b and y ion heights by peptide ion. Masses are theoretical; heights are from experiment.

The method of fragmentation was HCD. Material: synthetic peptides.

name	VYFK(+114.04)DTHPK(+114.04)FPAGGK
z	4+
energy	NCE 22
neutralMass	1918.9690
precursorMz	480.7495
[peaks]
553.286 (1000) y13^3
607.641 (430) y14^3
553.947 (390) b12^3
429.246 (250) y5
458.256 (220) y8^2
263.139 (160) b2
215.126 (120) y5^2
261.156 (110) y3
746.373 (100) b10^2
497.917 (90) b10^3
634.823 (80) y11^2
577.309 (70) y10^2
332.193 (60) y4
504.264 (60) y12^3
385.209 (40) y10^3
530.268 (40) b11^3
755.892 (40) y12^2
767.372 (40) b5
147.113 (20) y1
326.676 (20) b4^2
576.314 (20) y6
652.345 (20) b4
915.505 (20) y8
448.895 (10) b9^3
503.243 (10) b7^2

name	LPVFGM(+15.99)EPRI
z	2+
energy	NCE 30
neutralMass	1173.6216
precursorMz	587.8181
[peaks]
531.276 (1000) y9^2
865.424 (690) y7
211.144 (290) b2
964.492 (280) y8
718.355 (270) y6
385.256 (190) y3
310.213 (150) b3
1061.545 (90) y9
433.215 (70) y7^2
661.338 (50) b6
482.750 (40) y8^2
514.302 (40) b5
522.271 (40) b9^2
457.281 (30) b4
132.102 (20) y1
790.380 (20) b7

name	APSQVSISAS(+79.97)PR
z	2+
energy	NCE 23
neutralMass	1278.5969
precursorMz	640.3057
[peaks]
797.355 (1000) y7
272.172 (870) y2
483.256 (610) b5
604.787 (610) y11^2
597.239 (550) y5
896.424 (380) y8
384.188 (340) b4
1111.514 (320) y10
710.323 (200) y6
683.372 (180) b7
169.097 (160) b2
256.129 (100) b3
439.170 (90) y3
570.288 (80) b6
510.207 (70) y4
841.441 (70) b9
175.119 (50) y1

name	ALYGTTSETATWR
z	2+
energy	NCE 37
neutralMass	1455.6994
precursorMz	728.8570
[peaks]
1109.522 (1000) y10
850.405 (850) y7
634.331 (700) y5
951.453 (650) y8
185.128 (480) b2
175.119 (390) y1
1272.585 (370) y11
763.373 (360) y6
1052.501 (330) y9
533.283 (280) y4
462.246 (220) y3
361.198 (200) y2
348.192 (40) b3
405.213 (30) b4

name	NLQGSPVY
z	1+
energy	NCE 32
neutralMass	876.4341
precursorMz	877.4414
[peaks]
378.202 (1000) y3
356.193 (400) b3
228.134 (180) b2
465.234 (160) y4
500.246 (110) b5
413.214 (100) b4
281.150 (90) y2
650.314 (50) y6

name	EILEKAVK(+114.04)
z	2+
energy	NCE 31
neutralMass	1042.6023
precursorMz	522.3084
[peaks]
801.483 (1000) y6
261.156 (830) y1
688.399 (560) y5
243.134 (470) b2
559.356 (350) y4
360.224 (300) y2
431.261 (180) y3
783.461 (160) b7
684.393 (110) b6
401.245 (100) y6^2
356.218 (70) b3
613.356 (40) b5

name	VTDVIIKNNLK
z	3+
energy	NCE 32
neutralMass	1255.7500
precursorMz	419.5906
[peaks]
729.462 (1000) y6
616.378 (660) y5
316.150 (630) b3
842.546 (620) y7
488.283 (350) y4
579.348 (320) y10^2
471.311 (230) y8^2
421.777 (190) y7^2
528.824 (150) y9^2
147.113 (140) y1
365.235 (130) y6^2
941.614 (130) y8
201.123 (100) b2
374.240 (90) y3
260.197 (40) y2
415.219 (30) b4

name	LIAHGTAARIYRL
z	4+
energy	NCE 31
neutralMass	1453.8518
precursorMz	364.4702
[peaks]
510.801 (1000) y9^2
386.556 (950) y10^3
410.235 (330) y11^3
579.331 (330) y10^2
614.849 (240) y11^2
482.290 (80) y8^2
431.767 (50) y7^2
447.930 (50) y12^3
451.266 (50) y3
227.175 (30) b2
564.350 (30) y4
132.102 (20) y1
396.248 (10) y6^2
441.926 (10) b12^3
502.804 (10) b10^2

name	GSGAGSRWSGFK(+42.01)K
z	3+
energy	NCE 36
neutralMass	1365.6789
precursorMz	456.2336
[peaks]
547.791 (1000) y9^2
317.218 (670) y2
145.061 (600) b2
611.820 (600) y11^2
147.113 (500) y1
583.309 (380) y10^2
521.308 (170) y4
608.340 (170) y5
519.280 (160) y8^2
759.353 (140) b8
464.287 (100) y3
794.420 (100) y6
202.082 (80) b3
273.119 (40) b4
475.764 (10) y7^2
573.274 (10) b7

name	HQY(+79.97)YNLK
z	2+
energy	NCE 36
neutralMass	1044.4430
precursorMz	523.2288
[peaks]
147.113 (1000) y1
786.261 (700) b5
266.125 (590) b2
509.154 (560) b3
672.218 (320) b4
260.197 (310) y2
780.333 (190) y5
374.240 (120) y3
899.345 (100) b6
908.391 (100) y6
537.303 (80) y4

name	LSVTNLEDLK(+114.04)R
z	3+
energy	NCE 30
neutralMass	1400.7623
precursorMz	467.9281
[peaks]
645.368 (1000) y4
774.410 (910) y5
201.123 (480) b2
887.495 (320) y6
175.119 (280) y1
530.341 (280) y3
417.257 (260) y2
1001.537 (240) y7
551.796 (200) y8^2
515.282 (160) b5
1102.585 (160) y8
644.846 (130) y10^2
628.366 (110) b6
444.251 (60) y6^2
501.272 (60) y7^2
601.330 (60) y9^2
757.409 (60) b7
323.188 (40) y4^2

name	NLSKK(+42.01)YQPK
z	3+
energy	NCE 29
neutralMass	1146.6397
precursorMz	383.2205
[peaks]
244.166 (1000) y2
460.764 (940) y7^2
705.393 (490) y5
417.248 (310) y6^2
535.287 (300) y4
147.113 (230) y1
517.306 (120) y8^2
228.134 (60) b2
353.200 (50) y5^2
833.488 (40) y6
920.520 (30) y7
452.748 (10) b7^2